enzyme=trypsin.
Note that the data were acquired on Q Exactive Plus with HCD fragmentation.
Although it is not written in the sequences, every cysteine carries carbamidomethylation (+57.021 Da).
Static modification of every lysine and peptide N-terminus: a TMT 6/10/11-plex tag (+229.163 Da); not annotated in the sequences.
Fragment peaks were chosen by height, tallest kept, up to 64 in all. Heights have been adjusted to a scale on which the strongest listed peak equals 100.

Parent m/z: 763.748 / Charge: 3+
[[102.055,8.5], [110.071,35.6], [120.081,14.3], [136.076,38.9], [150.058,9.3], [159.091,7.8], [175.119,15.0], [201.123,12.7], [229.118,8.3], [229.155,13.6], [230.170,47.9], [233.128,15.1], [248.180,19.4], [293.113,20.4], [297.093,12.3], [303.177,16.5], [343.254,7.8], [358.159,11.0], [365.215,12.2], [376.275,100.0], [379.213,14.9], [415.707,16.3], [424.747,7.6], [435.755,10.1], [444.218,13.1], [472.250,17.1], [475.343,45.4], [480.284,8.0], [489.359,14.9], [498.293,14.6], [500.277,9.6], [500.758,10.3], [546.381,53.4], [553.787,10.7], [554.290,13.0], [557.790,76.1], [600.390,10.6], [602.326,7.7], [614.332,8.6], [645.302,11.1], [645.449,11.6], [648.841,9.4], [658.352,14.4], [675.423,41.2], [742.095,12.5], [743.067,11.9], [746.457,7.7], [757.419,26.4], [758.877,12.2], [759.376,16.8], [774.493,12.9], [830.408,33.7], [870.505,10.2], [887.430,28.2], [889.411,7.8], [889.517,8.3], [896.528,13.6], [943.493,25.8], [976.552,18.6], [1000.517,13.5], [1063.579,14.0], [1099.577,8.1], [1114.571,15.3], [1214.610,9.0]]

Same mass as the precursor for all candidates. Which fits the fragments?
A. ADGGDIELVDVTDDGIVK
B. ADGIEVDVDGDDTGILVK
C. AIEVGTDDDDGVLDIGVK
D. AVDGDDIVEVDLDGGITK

Answer: A, ADGGDIELVDVTDDGIVK. Per candidate, the matched b and y ions number 9 for A, 2 for B, 3 for C and 1 for D.

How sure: 99%
Fragment annotation:
102.06 → Imm-E
230.17 → whole tag
358.16 → internal-DIE
376.28 → y1
475.34 → y2
645.30 → b5
645.45 → y4
757.42 → y12-H2O^2+
887.43 → b7
976.55 → y7
1000.52 → b8
1099.58 → b9
1214.61 → b10